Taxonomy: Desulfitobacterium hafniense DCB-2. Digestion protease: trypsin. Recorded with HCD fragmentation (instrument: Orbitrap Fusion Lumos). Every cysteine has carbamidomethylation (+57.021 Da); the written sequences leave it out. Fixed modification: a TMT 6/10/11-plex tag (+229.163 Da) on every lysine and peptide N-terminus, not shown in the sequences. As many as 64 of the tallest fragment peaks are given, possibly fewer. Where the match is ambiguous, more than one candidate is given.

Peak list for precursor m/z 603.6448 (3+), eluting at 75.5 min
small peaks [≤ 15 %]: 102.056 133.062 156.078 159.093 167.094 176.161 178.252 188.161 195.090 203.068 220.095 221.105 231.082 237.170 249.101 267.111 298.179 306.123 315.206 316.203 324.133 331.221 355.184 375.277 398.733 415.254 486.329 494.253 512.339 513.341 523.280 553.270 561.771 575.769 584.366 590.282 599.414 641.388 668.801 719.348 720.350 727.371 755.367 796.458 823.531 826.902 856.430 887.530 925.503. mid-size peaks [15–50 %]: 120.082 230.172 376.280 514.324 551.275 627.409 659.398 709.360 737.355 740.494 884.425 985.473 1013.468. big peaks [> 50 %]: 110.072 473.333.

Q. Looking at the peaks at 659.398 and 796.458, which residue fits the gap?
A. The peaks are 137.060 apart, matching histidine (H) with residue mass 137.059.

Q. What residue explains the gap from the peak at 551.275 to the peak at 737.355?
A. A gap of 186.080 fits tryptophan (W), residue mass 186.079.

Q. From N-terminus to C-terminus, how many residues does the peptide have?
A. 11 amino acid residues.

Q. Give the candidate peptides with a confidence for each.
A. TM(+31.99)GWFEHGEPK (90%)

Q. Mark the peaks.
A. 102.056 [immonium E], 110.072 [immonium H], 120.082 [immonium F], 159.093 [immonium W], 167.094 [internal-HG-CO], 195.090 [internal-HG], 230.172 [tag ion], 237.170 [y2++], 249.101 [internal-EH-H2O], 267.111 [internal-EH], 306.123 [internal-EHG-H2O], 324.133 [internal-EHG], 331.221 [b1], 376.280 [y1], 398.733 [y5++], 473.333 [y2], 494.253 [b2], 523.280 [a3], 551.275 [b3], 575.769 [b7++], 584.366 [y3-H2O], 641.388 [y4-H2O], 659.398 [y4], 668.801 [b9++], 709.360 [a4], 719.348 [b4-H2O], 737.355 [b4], 796.458 [y5], 856.430 [a5], 884.425 [b5], 925.503 [y6], 985.473 [a6], 1013.468 [b6]

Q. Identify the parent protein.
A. Uroporphyrinogen decarboxylase (URO-D) domain-containing protein (Dhaf_0721, B8FVZ9), residues 302 to 312.

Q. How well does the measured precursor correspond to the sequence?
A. The theoretical m/z is 603.6396, which gives an error of +8.7 ppm.

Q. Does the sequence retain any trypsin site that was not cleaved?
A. Zero.

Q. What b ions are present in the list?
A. b1, b2, b3, b4, b5, b6, b7 and b9.